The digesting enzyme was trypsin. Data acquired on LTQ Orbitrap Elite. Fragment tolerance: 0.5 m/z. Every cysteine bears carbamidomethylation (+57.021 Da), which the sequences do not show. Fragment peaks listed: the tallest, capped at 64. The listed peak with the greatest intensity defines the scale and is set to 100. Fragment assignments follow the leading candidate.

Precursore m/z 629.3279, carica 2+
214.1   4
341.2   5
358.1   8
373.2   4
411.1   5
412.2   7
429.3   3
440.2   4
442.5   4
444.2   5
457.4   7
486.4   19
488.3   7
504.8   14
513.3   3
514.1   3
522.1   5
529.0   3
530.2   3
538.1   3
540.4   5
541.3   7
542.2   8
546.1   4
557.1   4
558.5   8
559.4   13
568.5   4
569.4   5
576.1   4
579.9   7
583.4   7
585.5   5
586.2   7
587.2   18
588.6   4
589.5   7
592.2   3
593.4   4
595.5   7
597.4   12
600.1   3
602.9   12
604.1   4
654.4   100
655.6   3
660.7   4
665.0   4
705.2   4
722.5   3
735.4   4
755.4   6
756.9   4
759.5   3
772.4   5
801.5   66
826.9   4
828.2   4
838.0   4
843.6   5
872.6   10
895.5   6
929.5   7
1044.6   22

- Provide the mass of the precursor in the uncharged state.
  Multiplying (m/z − 1.00728) by 2 gives a neutral mass of 1256.641 Da.

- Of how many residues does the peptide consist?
  12 residues.

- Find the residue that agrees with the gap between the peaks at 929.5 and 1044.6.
  The step is 115.1; serine (S) with formylation has residue mass 115.0 and matches it.

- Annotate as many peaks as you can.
  486.4: y4+
654.4: y6+ +PA
801.5: y7+ +F
872.6: y8+ +A
929.5: y9+ +G
1044.6: y10+ +S[+27.9949]
214.1: b2+ +VN
457.4: b5+ +S[+27.9949]GA
772.4: b8+ +FPA
540.4: y5-NH3+
440.2: b5-NH3+
587.2: b6-NH3+
755.4: b8-NH3+
429.3: a5+

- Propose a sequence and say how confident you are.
  VNS[+27.9949]GAFPAPIEK, probability 0.90

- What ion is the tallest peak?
  The signal at m/z 654.4 is annotated y6+: the last 6 residues (PAPIEK), charge 1+.